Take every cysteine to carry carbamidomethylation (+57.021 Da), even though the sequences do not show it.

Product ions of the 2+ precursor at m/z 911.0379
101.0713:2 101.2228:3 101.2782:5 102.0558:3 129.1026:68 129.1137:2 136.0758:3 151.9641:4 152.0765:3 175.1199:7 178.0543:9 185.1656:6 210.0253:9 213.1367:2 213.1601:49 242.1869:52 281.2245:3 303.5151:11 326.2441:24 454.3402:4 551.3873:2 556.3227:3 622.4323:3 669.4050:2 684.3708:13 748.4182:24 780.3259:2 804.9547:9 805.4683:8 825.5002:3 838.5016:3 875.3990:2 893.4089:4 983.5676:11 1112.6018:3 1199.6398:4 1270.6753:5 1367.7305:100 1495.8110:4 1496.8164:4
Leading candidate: VLLKPASEGTGVIAGGPVR
Probability: 99%
Mods: none | Molecular formula: C81H141N23O24 | Monoisotopic mass: 1820.0520 Da | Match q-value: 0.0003 | Observed mass: 1820.061 Da | Residues whose order the peaks leave open: V1-L2, G9-T10, G11-V12, A14-V18
What each peak is: 102.06 immonium E, 129.11 immonium R, 175.12 y1, 185.17 a2, 213.16 b2, 242.19 int(LK), 326.24 b3, 454.34 b4, 551.39 b5, 556.32 y6, 622.43 b6, 669.41 y7, 684.37 y15^2+, 748.42 y16^2+, 804.95 y17^2+, 825.50 y9, 838.50 b8, 983.57 y11, 1112.60 y12, 1199.64 y13, 1270.68 y14, 1367.73 y15, 1495.81 y16, 1496.82 y16 M+1

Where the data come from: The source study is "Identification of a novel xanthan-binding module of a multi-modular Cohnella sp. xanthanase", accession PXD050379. The sample is from Cohnella sp. The sample: strain: 56 VKM B-36720; genome: JAZDQE000000000; material: culture supernatant (secretome); extract: in-gel tryptic digest. Protein cleavage by trypsin. Spectra were recorded on Q Exactive HF using HCD fragmentation.